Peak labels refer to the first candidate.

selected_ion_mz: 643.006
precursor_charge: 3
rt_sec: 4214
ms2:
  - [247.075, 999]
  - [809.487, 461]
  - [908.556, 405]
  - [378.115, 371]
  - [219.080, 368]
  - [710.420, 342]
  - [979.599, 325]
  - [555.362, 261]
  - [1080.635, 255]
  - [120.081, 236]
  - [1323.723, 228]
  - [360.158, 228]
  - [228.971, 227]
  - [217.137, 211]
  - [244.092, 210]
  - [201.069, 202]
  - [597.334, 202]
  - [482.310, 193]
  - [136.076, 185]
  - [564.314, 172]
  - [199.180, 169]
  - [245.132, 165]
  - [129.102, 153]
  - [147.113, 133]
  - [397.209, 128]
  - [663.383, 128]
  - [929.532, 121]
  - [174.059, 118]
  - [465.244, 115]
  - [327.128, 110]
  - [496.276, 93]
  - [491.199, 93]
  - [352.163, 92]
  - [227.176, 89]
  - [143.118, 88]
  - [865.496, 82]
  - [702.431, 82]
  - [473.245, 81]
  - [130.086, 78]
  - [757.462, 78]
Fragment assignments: 247.075 (b2), 809.487 (y7), 908.556 (y8), 378.115 (b3), 219.080 (a2), 710.420 (y6), 979.599 (y9), 1080.635 (y10), 1323.723 (y12), 360.158 (DML internal), 217.137 (ML-CO internal), 244.092 (DQ internal), 597.334 (y5), 482.310 (y4), 199.180 (LI-CO internal), 245.132 (ML internal), 129.102 (y1-H2O), 147.113 (y1), 465.244 (VIDH internal), 491.199 (b4), 352.163 (DHV internal), 227.176 (LI internal), 473.245 (DMLI internal), 130.086 (y1-NH3)
ID: MDMLIDQTAVVIDHVVK
Estimated confidence: 0.99
Modified residues: none
Cleavages seen: 12 of 16
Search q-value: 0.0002
Observed mass: 1925.996 Da

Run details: The peptides result from digestion with trypsin. Which instrument and fragmentation? Orbitrap Exploris 480 and HCD.